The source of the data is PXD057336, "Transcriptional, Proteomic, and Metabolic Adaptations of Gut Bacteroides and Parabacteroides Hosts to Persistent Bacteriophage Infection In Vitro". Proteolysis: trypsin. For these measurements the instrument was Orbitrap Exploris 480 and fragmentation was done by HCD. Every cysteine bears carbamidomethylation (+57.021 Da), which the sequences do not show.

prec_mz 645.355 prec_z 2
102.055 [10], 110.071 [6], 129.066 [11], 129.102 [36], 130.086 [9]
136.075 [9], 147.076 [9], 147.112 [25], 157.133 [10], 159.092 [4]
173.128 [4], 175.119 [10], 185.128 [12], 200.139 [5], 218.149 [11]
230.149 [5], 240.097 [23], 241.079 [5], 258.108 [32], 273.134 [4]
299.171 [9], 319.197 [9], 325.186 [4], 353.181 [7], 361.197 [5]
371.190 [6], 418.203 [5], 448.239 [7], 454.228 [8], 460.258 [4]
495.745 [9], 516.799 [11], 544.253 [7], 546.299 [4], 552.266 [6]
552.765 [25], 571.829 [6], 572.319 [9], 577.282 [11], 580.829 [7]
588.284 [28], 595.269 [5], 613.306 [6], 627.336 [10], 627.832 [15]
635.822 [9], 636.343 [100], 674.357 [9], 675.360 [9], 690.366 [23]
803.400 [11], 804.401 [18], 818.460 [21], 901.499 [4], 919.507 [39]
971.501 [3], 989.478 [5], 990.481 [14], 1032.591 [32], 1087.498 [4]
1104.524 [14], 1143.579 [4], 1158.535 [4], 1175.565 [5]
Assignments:
ion	m/z
a1	102.055
y1-H2O	129.102
y1-NH3	130.086
y1	147.112
y2-H2O	200.139
y2	218.149
internal TK	230.149
b2-H2O	240.097
b2-NH3	241.079
b2	258.108
y3	319.197
b3-H2O	353.181
b3	371.190
y4	448.239
b4-H2O	454.228
y8(2+)	460.258
y9(2+)	516.799
y10-NH3(2+)	572.319
y5	577.282
y10(2+)	580.829
p-H2O(2+)	636.343
y6	690.366
y7	818.460
y8-H2O	901.499
y8	919.507
b8	971.501
y9	1032.591
b10	1143.579
Candidate sequences:
- EQLTKLEETAK, probability 90%
PTMs: none; Elemental formula: C55H96N14O21; Cleavages seen: 10 of 10; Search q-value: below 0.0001; Measured neutral mass: 1288.695 Da